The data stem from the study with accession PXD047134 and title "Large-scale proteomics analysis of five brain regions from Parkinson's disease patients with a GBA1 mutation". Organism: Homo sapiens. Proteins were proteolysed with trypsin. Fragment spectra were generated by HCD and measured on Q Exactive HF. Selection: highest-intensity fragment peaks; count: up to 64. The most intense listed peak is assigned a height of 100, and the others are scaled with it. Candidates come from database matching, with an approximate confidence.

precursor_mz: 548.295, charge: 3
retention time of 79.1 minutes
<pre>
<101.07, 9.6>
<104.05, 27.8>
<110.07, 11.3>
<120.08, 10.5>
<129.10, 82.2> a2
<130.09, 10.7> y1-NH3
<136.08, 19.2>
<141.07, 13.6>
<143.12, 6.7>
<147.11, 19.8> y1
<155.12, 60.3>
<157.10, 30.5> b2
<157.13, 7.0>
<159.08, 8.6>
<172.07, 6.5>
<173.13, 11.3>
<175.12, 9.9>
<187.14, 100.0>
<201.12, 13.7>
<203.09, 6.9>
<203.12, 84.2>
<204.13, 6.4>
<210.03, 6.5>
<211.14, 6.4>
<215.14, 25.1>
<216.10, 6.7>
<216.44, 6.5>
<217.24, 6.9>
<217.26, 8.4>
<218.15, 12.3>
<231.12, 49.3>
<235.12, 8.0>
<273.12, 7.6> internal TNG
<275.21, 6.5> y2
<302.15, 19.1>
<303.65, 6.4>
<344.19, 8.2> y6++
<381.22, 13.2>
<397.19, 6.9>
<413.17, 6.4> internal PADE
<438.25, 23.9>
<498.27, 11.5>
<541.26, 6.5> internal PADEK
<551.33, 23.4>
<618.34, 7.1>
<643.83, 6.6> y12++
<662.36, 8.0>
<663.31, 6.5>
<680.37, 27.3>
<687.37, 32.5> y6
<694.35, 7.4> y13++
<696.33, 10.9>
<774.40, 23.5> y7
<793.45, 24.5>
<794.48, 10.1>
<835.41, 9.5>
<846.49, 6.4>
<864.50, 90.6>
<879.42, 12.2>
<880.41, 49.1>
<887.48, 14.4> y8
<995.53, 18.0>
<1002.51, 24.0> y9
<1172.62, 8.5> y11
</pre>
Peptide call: GVVTNGLDLSPADEKK
Assignment confidence: firm
Monoisotopic mass: 1641.8574 Da
Explained intensity: 24%
Bond coverage: 10 of 15
Taxon: Homo sapiens
Probable second peptide in the scan: VMALELGPHK, 2+, precursor 547.81. Ions: 231.12 [b2], 302.15 [b3], 381.22 [y3], 438.25 [y4], 551.33 [y5], 680.37 [y6], 864.50 [y8], 995.53 [y9]